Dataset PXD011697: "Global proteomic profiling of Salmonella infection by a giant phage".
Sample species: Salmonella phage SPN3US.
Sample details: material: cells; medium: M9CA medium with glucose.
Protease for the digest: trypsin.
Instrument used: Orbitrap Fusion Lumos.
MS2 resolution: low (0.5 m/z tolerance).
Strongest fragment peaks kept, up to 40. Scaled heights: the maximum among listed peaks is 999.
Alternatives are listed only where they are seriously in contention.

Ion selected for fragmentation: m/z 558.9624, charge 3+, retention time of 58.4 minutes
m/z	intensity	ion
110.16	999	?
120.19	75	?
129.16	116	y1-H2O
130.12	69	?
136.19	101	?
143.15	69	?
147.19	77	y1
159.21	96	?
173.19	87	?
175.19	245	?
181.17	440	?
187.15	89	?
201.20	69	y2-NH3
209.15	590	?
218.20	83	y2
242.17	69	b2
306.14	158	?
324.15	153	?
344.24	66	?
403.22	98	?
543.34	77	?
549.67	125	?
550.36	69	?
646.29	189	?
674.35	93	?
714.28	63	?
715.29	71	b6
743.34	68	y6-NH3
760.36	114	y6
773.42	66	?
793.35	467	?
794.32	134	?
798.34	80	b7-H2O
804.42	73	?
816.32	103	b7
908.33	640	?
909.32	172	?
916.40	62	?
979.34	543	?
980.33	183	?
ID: KLNTEETVQEWVAK
Match confidence: 0.90
Elemental formula: C74H119N19O25
Precursor mass error: +1.7 ppm
Matched intensity: 12%
Bond coverage: 6 of 13